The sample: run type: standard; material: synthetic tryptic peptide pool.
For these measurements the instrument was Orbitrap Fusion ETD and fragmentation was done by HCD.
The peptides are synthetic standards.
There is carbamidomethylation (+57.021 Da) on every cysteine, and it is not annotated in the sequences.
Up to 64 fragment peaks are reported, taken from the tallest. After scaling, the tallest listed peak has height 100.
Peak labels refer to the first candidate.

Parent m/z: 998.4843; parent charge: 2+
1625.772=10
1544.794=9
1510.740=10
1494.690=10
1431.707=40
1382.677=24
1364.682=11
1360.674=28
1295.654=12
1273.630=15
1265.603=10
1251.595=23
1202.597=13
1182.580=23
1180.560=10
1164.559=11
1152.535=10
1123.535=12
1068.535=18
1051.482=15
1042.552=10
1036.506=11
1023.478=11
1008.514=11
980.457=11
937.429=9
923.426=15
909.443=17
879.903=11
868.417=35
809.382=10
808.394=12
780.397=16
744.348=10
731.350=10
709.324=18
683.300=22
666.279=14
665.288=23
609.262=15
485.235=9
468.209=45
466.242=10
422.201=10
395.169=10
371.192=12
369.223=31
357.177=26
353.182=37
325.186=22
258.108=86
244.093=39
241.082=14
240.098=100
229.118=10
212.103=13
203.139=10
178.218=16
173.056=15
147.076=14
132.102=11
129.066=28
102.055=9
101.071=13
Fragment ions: 101.07 imm(Q); 102.06 a1; 129.07 int GA; 132.10 y1; 173.06 int DG; 203.14 y2; 229.12 int LD; 240.10 b2-H2O; 241.08 b2-NH3; 244.09 int DQ; 258.11 b2; 353.18 b3-H2O; 357.18 y4-H2O; 371.19 b3; 395.17 int HQE; 466.24 int SLHQ; 468.21 b4-H2O; 485.24 int QLDQ; 683.30 b6-H2O; 731.35 y7; 868.42 y8; 1068.54 y10; 1164.56 y11-H2O; 1182.58 y11; 1265.60 b11; 1295.65 y12; 1364.68 y13-H2O; 1382.68 y13; 1510.74 y14; 1625.77 y15
Best candidate: EQLDQSLNSLHQEVDGAL
Certainty: 99%
Modified residues: none
Elemental formula: C83H134N24O33
Monoisotopic mass: 1994.9545 Da
Precursor error: -0.2 ppm
Share of listed intensity explained: 57%
Backbone bonds with an ion: 11 of 17
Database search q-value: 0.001
Neutral mass: 1994.954 Da
Termini: one end was not made by the enzyme
Order not shown by the fragments: E1-Q2, S9-L10, Q12-G16